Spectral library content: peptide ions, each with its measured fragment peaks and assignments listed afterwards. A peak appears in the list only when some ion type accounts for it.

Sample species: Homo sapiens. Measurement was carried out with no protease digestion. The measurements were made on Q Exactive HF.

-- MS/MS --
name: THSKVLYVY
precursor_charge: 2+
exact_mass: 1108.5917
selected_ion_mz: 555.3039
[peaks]
84.081,100 = immonium K-NH3
86.097,64 = immonium L/I
110.072,53 = immonium H
136.076,89 = immonium Y
182.081,43 = y1
239.114,56 = b2
263.138,6 = y2-H2O
281.148,12 = y2
326.146,6 = b3
415.227,10 = b7^2+
535.302,13 = b5-H2O
553.307,14 = b5
666.383,9 = b6
829.452,21 = b7
Confidence: 0.99

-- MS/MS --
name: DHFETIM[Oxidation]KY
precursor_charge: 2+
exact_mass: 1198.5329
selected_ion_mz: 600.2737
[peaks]
84.045,12 = immonium E-H2O
84.081,50 = immonium K-NH3
86.097,67 = immonium L/I
102.055,8 = immonium E
110.071,43 = immonium H
120.081,21 = immonium F
136.075,30 = immonium Y
182.081,9 = y1
225.098,17 = a2
235.081,11 = b2-H2O
253.092,100 = b2
293.147,7 = y2-NH3
310.175,17 = y2
400.158,23 = b3
529.202,9 = b4
612.240,16 = b5-H2O
630.248,19 = b5
Confidence: 0.99

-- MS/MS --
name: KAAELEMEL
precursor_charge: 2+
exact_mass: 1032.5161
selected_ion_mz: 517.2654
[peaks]
84.045,14 = immonium E-H2O
84.081,26 = immonium K-NH3
86.097,100 = immonium L/I
102.055,34 = immonium E
104.053,27 = immonium M
132.102,40 = y1
243.134,24 = y2-H2O
271.177,3 = b3
374.173,2 = y3-H2O
382.209,3 = b4-H2O
443.209,3 = b8-NH3^2+
485.307,2 = a5
513.302,5 = b5
642.350,11 = b6
745.387,2 = a7
773.381,7 = b7
Confidence: 0.98